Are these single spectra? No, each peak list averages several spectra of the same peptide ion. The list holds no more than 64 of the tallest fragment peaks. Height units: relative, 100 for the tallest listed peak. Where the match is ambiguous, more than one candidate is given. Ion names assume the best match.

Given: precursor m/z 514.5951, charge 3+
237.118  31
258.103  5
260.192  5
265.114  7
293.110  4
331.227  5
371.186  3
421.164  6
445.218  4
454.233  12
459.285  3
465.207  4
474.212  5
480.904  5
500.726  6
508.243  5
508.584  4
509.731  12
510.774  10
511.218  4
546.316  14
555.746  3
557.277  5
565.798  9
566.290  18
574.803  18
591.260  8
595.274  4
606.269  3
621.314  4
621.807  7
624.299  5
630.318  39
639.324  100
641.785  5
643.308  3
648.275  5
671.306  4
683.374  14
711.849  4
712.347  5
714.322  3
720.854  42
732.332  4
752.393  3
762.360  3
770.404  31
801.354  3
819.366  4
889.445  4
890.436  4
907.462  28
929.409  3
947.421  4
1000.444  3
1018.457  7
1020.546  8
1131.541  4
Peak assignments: y2 = 260.192, y3 = 331.227, y4 = 459.285, y5 = 546.316, y6 = 683.374, y7 = 770.404, y8 = 907.462, y8^2+ = 454.233, y9 = 1020.546, y9^2+ = 510.774, y10^2+ = 574.803, y11^2+ = 639.324, y12^2+ = 720.854, y12^3+ = 480.904, b2 = 265.114, b10^2+ = 606.269, b11^2+ = 641.785, y7-18 = 752.393, y8-18 = 889.445, y8-17 = 890.436, y10-18^2+ = 565.798, y10-17^2+ = 566.290, y11-18^2+ = 630.318, y12-18^2+ = 711.849, y12-17^2+ = 712.347, a2 = 237.118, parent-18^3+ = 508.584, int. EQ = 258.103, int. YE = 293.110, int. EQI = 371.186, int. YEQ = 421.164, int. EQIH = 508.243
Peptide call: TYEQIHSHSQALK (prob. 99%)
Modifications: none
Formula: C67H104N20O22
Calculated mass: 1540.7634 Da
Share of listed intensity explained: 79%
Order taken from the database: L12-K13

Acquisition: The sample was taken from Zea mays. The method of fragmentation was CID.